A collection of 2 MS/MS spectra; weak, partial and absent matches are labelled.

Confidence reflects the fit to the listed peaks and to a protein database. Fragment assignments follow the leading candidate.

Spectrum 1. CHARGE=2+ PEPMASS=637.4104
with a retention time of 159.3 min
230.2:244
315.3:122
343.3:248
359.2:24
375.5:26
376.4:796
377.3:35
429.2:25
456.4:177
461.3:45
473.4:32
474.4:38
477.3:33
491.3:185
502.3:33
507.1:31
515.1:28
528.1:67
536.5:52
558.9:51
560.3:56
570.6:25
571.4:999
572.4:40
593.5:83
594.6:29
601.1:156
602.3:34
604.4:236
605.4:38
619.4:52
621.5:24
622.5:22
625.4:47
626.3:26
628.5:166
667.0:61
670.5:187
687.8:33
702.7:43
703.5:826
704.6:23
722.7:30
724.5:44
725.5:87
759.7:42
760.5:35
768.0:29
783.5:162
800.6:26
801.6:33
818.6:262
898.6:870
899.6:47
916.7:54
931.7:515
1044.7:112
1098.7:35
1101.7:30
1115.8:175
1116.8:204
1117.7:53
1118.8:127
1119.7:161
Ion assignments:
- y1, 376.4
- y2, 491.3
- y3, 604.4
- y4, 703.5
- y5, 818.6
- y6, 931.7
- b1, 343.3
- b2, 456.4
- b3, 571.4
- b4, 670.5
- b5, 783.5
- b6, 898.6
- y1-NH3, 359.2
- y2-H2O, 473.4
- y2-NH3, 474.4
- y5-H2O, 800.6
- y5-NH3, 801.6
- a1, 315.3
- precursor-H2O^2, 628.5
- y1 M+1, 377.3
- b3 M+1, 572.4
- y3 M+1, 605.4
- y4 M+1, 704.6
- b6 M+1, 899.6
Peptide: (+229.16)-ILDVLDK(+229.16)
Estimated confidence: 65%
Alternative assignments: (+229.16)-IIDVIDK(+229.16) (confidence 30%)
Leucine and isoleucine cannot be told apart here.

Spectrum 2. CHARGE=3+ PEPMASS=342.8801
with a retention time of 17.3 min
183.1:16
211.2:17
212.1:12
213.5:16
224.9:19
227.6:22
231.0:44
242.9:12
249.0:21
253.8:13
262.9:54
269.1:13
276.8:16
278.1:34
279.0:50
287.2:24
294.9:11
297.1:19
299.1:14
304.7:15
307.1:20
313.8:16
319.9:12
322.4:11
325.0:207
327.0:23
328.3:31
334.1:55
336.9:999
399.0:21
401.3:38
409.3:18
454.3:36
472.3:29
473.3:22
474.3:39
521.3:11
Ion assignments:
- y3, 401.3
- y4, 472.3
- y5^2, 287.2
- b2, 454.3
- precursor-H2O^3, 336.9
Peptide: (+229.16)-SHTALLR
Estimated confidence: 70%
Alternative assignments: none of these (confidence 30%)

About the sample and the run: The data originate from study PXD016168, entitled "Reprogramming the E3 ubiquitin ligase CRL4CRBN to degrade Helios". Sampled organism(s): Homo sapiens. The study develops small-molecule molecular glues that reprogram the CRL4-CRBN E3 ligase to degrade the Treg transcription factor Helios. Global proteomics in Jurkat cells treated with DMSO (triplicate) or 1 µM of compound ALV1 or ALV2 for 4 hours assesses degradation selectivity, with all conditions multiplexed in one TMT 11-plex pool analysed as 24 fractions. Sample conditions: run type: fraction series; strain: Jurkat; material: cells; health: T-cell acute lymphoblastic leukemia cell line; time: 4 hours; tmt channels: vehicle (DMSO) x3, ALV1 1 µM, ALV2 1 µM; fraction: 11. Proteolysis was carried out with trypsin. Data were collected with CID fragmentation on Orbitrap Fusion Lumos. Fragment tolerance: 0.5 m/z.